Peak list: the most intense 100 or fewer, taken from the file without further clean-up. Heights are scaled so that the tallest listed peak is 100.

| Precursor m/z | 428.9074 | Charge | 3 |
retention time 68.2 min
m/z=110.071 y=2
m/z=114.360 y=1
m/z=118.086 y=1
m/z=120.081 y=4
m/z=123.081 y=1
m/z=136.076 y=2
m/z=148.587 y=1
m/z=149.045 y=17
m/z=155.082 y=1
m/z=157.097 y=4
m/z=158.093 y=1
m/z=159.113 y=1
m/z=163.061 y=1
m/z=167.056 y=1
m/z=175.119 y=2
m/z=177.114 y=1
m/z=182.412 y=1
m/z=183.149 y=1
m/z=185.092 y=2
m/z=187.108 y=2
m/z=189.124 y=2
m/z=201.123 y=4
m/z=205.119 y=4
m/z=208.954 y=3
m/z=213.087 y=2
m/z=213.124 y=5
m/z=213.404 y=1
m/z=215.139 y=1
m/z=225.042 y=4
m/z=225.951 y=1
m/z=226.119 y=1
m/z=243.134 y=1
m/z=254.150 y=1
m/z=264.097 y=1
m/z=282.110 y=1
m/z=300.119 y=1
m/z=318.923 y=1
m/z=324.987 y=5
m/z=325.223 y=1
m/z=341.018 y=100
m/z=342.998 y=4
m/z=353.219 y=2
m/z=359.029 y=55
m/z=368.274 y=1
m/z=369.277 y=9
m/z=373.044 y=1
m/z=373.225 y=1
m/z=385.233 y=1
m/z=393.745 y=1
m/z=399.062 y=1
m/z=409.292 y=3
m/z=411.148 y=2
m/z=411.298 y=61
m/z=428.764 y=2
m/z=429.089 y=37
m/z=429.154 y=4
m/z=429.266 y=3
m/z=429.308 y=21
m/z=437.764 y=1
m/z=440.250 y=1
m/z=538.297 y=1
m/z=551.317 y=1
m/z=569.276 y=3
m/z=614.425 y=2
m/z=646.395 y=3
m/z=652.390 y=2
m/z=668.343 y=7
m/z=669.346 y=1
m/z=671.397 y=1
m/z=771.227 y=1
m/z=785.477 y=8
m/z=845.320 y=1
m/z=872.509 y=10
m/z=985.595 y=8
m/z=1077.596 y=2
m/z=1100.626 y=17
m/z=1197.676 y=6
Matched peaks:
1100.626: y9
872.509: y7
785.477: y6
985.595: y8
1197.676: y10
120.081: imm F
157.097: a2
175.119: y1
185.092: b2
671.397: y5-NH3
300.119: b3
282.110: b3-H2O
158.093: y1-NH3
Top candidate: SPDISPPIFRR
P(correct): 0.99
Precursor mass error: +1.4 ppm; Intensity explained: 14%; Backbone bonds with an ion: 6 of 10; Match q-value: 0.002; Order not fixed by the main ion series: P6-R10

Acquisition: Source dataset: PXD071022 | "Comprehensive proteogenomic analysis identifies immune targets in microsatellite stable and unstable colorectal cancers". organism=Homo sapiens. Sample conditions: material: primary tumor tissue (colon); clinical group: colorectal adenocarcinoma; extract: HLA class I peptides (W6/32 immunoprecipitation). A protease was not used on the sample before the peptides were measured. Instrument: Orbitrap Ascend.